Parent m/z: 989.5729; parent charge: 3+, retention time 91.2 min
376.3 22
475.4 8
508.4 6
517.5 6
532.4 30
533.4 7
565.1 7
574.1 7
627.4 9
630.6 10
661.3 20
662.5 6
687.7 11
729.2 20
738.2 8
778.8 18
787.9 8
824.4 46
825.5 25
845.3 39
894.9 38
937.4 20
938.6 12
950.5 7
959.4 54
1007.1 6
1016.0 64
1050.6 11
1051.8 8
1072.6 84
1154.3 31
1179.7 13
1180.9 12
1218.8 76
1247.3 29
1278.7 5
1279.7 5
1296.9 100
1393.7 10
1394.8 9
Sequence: [TMT6plex]-GQVLPAHTLLNTVDVELIYEGVK[TMT6plex]
ID confidence: very strong
Modifications: a TMT 6/10/11-plex tag on the N-terminus and a TMT 6/10/11-plex tag on K23; Chemical formula: C130[13C]8H226N30[15N]2O39; Calculated monoisotopic mass: 2965.6894 Da; Bonds covered: 15 of 22; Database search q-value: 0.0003; Protein match: Acetyl-CoA carboxylase 1 (ACACA, Q13085); Protein positions: 658-680; Organism: Homo sapiens; Measured neutral mass: 2965.697 Da; Residues whose order the peaks leave open: G1-L4, P5-T8, T12-V13
Matched peaks:
376.3 22 y1
475.4 8 y2
508.4 6 ?
517.5 6 b8++
532.4 30 y3
533.4 7 y3 13C
565.1 7 ?
574.1 7 b9++
627.4 9 b4
630.6 10 b10++
661.3 20 y4
662.5 6 y4 13C
687.7 11 b11++
729.2 20 ?
738.2 8 ?
778.8 18 ?
787.9 8 b13++
824.4 46 y5
825.5 25 y5 13C
845.3 39 b14++
894.9 38 b15++
937.4 20 y6
938.6 12 y6 13C
950.5 7 ?
959.4 54 b16++
1007.1 6 ?
1016.0 64 b17++
1050.6 11 y7
1051.8 8 y7 13C
1072.6 84 b18++
1154.3 31 ?
1179.7 13 y8
1180.9 12 ?
1218.8 76 ?
1247.3 29 ?
1278.7 5 y9
1279.7 5 y9 13C
1296.9 100 ?
1393.7 10 y10
1394.8 9 y10 13C

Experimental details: Sample organism: Homo sapiens. Conditions of this sample: material: cells (streptavidin-enriched proximity-labeled proteins); genotype: doxycycline-inducible AT1R-APEX overexpression; extract: biotin-streptavidin enrichment; method: TMT multiplexed labeling, Orbitrap. Protease used: trypsin. Fragmentation technique: CID. Low-resolution MS/MS; allow 0.5 m/z on fragment masses.